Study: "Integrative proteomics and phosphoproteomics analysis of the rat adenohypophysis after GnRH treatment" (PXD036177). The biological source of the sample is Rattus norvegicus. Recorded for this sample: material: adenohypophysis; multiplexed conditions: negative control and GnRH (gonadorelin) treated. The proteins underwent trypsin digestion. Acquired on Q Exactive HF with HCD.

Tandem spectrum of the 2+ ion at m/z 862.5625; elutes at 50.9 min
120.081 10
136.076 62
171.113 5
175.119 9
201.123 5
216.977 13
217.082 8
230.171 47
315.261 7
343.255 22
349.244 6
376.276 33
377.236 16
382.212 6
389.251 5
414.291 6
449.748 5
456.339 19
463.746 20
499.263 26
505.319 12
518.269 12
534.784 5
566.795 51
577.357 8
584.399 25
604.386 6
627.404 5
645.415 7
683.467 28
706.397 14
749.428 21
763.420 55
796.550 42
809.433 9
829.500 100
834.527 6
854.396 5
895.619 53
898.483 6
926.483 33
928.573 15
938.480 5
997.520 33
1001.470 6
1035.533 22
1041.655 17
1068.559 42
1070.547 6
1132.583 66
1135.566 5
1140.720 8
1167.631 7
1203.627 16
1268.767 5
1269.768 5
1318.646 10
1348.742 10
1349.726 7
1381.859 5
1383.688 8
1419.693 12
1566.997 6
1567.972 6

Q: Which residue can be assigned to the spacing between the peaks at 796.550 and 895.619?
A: The gap equals 99.069 and corresponds to valine (V), which has a residue mass of 99.068.

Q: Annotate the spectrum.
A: y1 +K(+229.16) (376.28), y2 +E (505.32), y3 +V (604.39), y5 +PQ (829.50), y6 +V (928.57), y7 +L (1041.66), y8 +V (1140.72), y10 +LQ (1381.86), b1 +(+229.16)-L (343.26), b2 +L (456.34), b3 +Q (584.40), b4 +V (683.47), b5 +L (796.55), b6 +V (895.62), a1 (315.26), tag ion (230.17)

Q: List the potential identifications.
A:
- (+229.16)-LLQVLVPQVEK(+229.16): 99%
Probable second peptide in the scan: (+229.16)-ALYEGYAAVTDAPPEC(+57.02)FLTLR/3 at m/z 862.78, with y1 (175.12), y3 (389.25), b2 (414.29), b3 (577.36), b4 (706.40), b5 (763.42), y6 (809.43), b6 (926.48), y7 (938.48), b7 (997.52), y8 (1035.53), b8 (1068.56), y9 (1132.58), b9 (1167.63), y10 (1203.63), y11 (1318.65), y12 (1419.69)